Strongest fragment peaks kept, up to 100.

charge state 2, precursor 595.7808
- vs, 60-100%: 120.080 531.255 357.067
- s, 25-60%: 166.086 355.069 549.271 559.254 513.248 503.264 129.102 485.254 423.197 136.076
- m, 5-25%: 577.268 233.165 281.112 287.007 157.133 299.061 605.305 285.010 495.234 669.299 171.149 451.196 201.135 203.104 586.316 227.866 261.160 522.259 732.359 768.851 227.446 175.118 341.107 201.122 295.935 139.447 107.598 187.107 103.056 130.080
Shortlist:
  FLFNM(ox)IQDF [0.55]
Precursor neutral mass: 1189.547 Da
Annotated peaks: [(120.080, "imm. F"), (166.086, "y1"), (233.165, "a2"), (281.112, "y2"), (605.305, "b5-CH4SO"), (669.299, "b5"), (261.160, "b2"), (522.259, "y4")]

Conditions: Cleaved with trypsin.